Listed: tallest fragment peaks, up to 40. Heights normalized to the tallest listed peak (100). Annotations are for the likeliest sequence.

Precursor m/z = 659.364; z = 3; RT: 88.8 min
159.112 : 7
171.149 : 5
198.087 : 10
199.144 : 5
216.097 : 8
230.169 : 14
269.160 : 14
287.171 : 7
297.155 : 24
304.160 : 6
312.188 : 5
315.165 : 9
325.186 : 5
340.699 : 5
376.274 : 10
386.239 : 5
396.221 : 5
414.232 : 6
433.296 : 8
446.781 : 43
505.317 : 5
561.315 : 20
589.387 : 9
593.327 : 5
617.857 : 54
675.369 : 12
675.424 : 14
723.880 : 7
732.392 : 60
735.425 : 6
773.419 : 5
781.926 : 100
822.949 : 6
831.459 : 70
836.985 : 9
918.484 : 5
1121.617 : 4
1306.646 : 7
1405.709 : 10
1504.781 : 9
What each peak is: internal-VV-CO = 171.149 | b3-H2O = 198.087 | internal-VV = 199.144 | b3 = 216.097 | cleaved tag = 230.169 | a4 = 287.171 | b4-H2O = 297.155 | b4 = 315.165 | y1 = 376.274 | a5 = 386.239 | b5-H2O = 396.221 | b5 = 414.232 | y2 = 433.296 | y6++ = 446.781 | y9++ = 561.315 | y4 = 589.387 | y10++ = 617.857 | y11++ = 675.369 | y12-NH3++ = 723.880 | y12++ = 732.392 | y13-NH3++ = 773.419 | y13++ = 781.926 | y14-NH3++ = 822.949 | y14++ = 831.459 | y9 = 1121.617
Proposed peptide: GASVVVNDLGGDFRGVGK(+229.16) 99%
PTMs: a TMT 6/10/11-plex tag on K18 | Molecular formula: C83[13C]4H143N24[15N]O27 | Intensity explained: 82% | Cleavages seen: 11 of 17 | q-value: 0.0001 | Source protein: Ketoreductase domain-containing protein (HSD17B4, A0ABI7YHU8) | Position in protein: 33-50 | Taxon: Felis catus | Measured neutral mass: 1975.070 Da | Residues the ladder does not order: G1-S3, G10-D12, F13-R14, G15-V16

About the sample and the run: Organism(s): Felis catus. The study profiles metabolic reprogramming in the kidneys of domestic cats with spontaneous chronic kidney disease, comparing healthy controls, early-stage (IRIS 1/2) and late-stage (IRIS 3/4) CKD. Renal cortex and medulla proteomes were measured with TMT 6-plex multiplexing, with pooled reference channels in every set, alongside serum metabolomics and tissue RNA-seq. Conditions of this sample: material: kidney medulla. The protease here was trypsin. Acquisition instrument: Orbitrap Fusion Lumos.